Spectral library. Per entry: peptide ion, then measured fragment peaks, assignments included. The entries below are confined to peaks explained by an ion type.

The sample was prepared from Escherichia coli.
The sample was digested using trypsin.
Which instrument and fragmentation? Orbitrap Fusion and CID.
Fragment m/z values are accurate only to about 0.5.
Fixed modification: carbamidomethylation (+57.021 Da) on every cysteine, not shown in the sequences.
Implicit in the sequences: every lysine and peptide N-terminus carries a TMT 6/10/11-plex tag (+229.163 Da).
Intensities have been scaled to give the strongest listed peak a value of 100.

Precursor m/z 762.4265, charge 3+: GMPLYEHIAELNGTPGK
376.31(15.8) "y1"
529.19(40.2) "b7^2+"
530.33(80.3) "y3"
585.81(36.0) "b8^2+"
621.42(38.7) "b9^2+"
686.07(85.3) "b10^2+"
688.46(45.3) "y5"
742.43(87.1) "b11^2+"
799.58(59.3) "b12^2+"
802.35(27.3) "y6"
828.10(31.4) "b13^2+"
869.54(100.0) "b14-18^2+"
878.33(57.8) "b14^2+"
920.49(25.4) "b6"
1115.57(16.2) "y9"
1365.69(78.1) "y11"
P(correct): 0.99

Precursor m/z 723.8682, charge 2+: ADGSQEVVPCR
301.16(6.5) "b1"
415.18(21.8) "y3-17"
416.23(48.2) "b2"
432.21(31.1) "y3"
531.12(6.9) "y4"
560.17(4.7) "b4"
630.25(27.3) "y5"
688.30(12.3) "b5"
715.00(22.6) "p-18^2+"
759.34(5.3) "y6"
817.33(32.8) "b6"
887.48(9.8) "y7"
888.36(5.3) "y7 isotope"
916.39(38.8) "b7"
917.24(6.1) "b7 isotope"
974.56(4.1) "y8"
1015.48(100.0) "b8"
1016.49(11.0) "b8 isotope"
1031.49(82.8) "y9"
1032.49(8.3) "y9 isotope"
1146.46(15.6) "y10"
1272.53(6.6) "b10"
P(correct): 0.99